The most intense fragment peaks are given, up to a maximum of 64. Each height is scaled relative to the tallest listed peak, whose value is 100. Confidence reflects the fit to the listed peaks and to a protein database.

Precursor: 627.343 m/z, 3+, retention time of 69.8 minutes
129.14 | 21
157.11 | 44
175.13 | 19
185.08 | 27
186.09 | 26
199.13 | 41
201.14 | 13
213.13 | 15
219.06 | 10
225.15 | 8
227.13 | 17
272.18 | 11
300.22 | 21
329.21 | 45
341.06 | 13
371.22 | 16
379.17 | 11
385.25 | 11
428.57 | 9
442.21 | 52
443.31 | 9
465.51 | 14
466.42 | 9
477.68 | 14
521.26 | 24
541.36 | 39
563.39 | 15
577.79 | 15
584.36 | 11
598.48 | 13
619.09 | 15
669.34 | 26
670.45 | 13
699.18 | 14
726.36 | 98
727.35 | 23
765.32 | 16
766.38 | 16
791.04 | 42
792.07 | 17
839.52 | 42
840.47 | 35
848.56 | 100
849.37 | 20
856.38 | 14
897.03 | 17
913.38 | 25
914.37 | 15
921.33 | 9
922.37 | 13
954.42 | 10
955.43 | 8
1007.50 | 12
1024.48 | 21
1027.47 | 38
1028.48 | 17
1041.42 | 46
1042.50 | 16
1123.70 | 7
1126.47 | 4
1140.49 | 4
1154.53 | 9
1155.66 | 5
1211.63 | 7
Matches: {"SPDAMRVVGQLGQVLGPR": 0.99}
Theoretical neutral mass: 1879.0098 Da
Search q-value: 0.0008
Cleavage: one end was not made by the enzyme
Assigned peaks:
157.11	a2 or y1-H2O
175.13	y1
185.08	b2
272.18	y2
300.22	b3
329.21	y3
371.22	b4
379.17	b7++
442.21	y4
443.31	y4 isotope
521.26	b10++
541.36	y5
577.79	b11++
669.34	y6
726.36	y7
727.35	y7 isotope
791.04	y15++
839.52	y8
848.56	y16++
856.38	b8
897.03	y17++
913.38	b9
914.37	b9 isotope
1007.50	y10-NH3
1024.48	y10 or b10-NH3
1041.42	b10
1042.50	b10 isotope
1123.70	y11
1154.53	b11
1155.66	b11 isotope
1211.63	b12

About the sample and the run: The digestion used trypsin. The fragmentation method was HCD, and the measurements were made on Orbitrap Fusion. Fragment tolerance: 0.5 m/z.